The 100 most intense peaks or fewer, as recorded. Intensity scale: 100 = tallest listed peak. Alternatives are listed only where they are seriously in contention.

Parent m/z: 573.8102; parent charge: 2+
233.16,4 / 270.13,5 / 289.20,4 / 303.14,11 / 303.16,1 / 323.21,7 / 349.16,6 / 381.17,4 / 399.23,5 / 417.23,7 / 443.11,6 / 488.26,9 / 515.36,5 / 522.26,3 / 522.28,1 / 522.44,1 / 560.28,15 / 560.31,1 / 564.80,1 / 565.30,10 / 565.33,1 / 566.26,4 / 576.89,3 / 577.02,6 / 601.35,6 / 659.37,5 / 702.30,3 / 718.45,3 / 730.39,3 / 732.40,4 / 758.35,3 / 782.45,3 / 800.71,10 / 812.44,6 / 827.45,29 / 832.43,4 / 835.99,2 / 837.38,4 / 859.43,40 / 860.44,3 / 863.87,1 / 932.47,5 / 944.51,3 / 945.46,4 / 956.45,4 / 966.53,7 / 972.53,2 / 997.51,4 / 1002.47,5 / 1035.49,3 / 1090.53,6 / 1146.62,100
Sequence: YRPALEELR (90%)
Elemental formula: C51H83N15O15
Calculated mass: 1145.6193 Da
Share of listed intensity explained: 59%
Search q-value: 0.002
Taxon: Mus musculus
Observed mass: 1145.606 Da
Cleavage: one end was not made by the enzyme
Order not fixed by the main ion series: Y1-R2
Peak identities:
303.14 → b(2)-NH3
417.23 → b(3)
488.26 → b(4)
565.30 → precursor-NH3^2+
601.35 → b(5)
659.37 → y(5)
730.39 → b(6)
827.45 → y(7)
859.43 → b(7)
966.53 → y(8)-NH3
972.53 → b(8)
1146.62 → precursor

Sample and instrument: The sample material stems from Mus musculus. Sample conditions: material: sperm; genotype: wild type; extract: urea lysate, trypsin digest. The proteins underwent trypsin digestion. Acquisition was done on timsTOF Pro.